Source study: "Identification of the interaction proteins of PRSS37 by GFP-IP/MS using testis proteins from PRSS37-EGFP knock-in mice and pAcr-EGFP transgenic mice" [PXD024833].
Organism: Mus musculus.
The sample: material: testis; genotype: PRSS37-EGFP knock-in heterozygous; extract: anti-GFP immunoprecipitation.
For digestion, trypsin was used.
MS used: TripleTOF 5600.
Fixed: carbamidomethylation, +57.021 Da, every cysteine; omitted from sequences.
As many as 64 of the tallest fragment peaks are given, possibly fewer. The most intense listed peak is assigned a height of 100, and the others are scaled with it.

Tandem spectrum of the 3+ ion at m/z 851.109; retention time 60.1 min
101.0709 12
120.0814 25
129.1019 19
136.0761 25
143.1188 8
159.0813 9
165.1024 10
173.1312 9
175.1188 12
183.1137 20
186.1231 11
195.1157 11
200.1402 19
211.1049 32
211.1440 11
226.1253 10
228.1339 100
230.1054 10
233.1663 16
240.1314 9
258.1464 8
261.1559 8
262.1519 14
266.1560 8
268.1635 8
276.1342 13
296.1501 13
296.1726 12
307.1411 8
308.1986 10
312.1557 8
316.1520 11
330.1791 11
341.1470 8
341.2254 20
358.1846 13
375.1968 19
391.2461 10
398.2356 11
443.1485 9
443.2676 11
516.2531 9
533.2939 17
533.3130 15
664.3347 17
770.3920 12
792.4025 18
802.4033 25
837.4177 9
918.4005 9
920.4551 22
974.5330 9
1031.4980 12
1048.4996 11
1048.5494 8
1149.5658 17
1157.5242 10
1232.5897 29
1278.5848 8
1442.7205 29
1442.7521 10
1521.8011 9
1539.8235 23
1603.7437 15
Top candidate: LNLFFQGKPPLM(ox)TQQQMSALSR
Confidence: probable, 90%
PTMs: oxidation on M12 | Formula: C113H183N31O32S2 | Calculated monoisotopic mass: 2550.3087 Da | Bonds covered: 10 of 21 | Protein: Citron Rho-interacting kinase (Cit, P49025) | Protein positions: 27-48
Peak labels: 228.1339 b2+; 211.1049 b2-NH3+; 120.0814 immonium F; 802.4033 y14++; 920.4551 y8+; 200.1402 a2+; 792.4025 y7+; 1149.5658 y10+; 664.3347 y6+; 533.3130 y5+; 262.1519 y2+; 1031.4980 y9-NH3+; 101.0709 immonium Q; 175.1188 y1+; 1048.4996 y9+; 308.1986 internal PPL; 516.2531 y9-NH3++; 1278.5848 y11-H2O+; 258.1464 y5-H2O++